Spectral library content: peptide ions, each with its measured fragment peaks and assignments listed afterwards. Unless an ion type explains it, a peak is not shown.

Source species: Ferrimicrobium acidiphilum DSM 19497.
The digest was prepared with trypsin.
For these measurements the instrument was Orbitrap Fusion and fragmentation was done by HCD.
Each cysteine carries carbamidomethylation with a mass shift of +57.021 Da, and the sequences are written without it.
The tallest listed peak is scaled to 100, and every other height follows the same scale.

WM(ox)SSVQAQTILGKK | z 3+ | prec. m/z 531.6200
[147.113:9] y1
[159.092:39] W immonium
[186.124:18] internal-GK
[200.103:8] internal-QA
[215.140:10] internal-TI
[228.134:7] internal-VQ
[330.225:9] y6++
[332.230:23] y3
[334.123:25] b2
[394.256:9] y7++
[429.771:19] y8++
[445.314:44] y4
[484.798:16] y9-H2O++
[493.808:9] y9++
[508.187:10] b4
[525.948:87] parent-NH3+++
[543.341:13] y10++
[558.398:41] y5
[586.855:12] y11++
[589.248:19] b5-H2O
[607.255:28] b5
[621.364:12] y12-H2O++
[630.371:83] y12++
[659.448:100] y6
[694.884:11] y13-H2O++
[695.388:15] y13-H2O++ iso1
[703.890:64] y13++
[735.316:23] b6
[770.482:21] y7-NH3
[787.506:42] y7
[806.353:15] b7
[858.544:58] y8
[969.574:12] y9-NH3
[986.609:9] y9
Match confidence: confident, 99%